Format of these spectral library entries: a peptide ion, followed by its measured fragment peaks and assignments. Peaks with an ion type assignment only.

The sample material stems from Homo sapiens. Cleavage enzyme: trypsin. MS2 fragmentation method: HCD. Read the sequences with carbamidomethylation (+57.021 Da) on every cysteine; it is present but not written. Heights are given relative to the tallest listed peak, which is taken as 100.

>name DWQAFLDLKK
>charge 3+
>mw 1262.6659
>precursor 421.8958
# mz Abundance label
129.102 100 y1-H2O
120.081 83 immonium F
274.119 52 a2
503.319 24 y4
147.113 20 y1
616.403 20 y5
130.086 18 y1-NH3
275.208 17 y2
388.292 16 y3
159.092 16 immonium W
284.103 13 b2-H2O
376.188 13 int. FLD
101.071 11 immonium Q
302.114 9 b2
763.474 8 y6
472.781 6 y8-H2O(2+)
194.649 5 y3(2+)
257.197 5 y2-H2O
How sure: high

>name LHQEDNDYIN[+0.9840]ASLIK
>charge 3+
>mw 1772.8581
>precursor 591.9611
# mz Abundance label
136.076 100 immonium Y
646.377 46 y6
852.346 33 b7
759.463 25 y7
129.102 19 y1-H2O
251.150 15 b2
110.071 12 immonium H
102.055 12 immonium E
387.187 12 int. IN[+0.9840]AS
531.349 12 y5
147.112 11 y1
260.197 11 y2
274.103 11 int. N[+0.9840]AS
1015.401 10 b8
201.123 8 int. SL
256.091 5 int. N[+0.9840]AS-H2O
130.086 4 y1-NH3
623.278 4 b5
379.207 4 b3
229.118 4 int. IN[+0.9840]
426.676 4 b7(2+)
159.075 3 int. AS
373.280 3 y3
922.520 3 y8
491.224 3 b4-NH3
187.071 3 int. N[+0.9840]A
508.253 2 b4
360.650 2 b6-NH3(2+)
131.081 2 int. AS-CO
How sure: high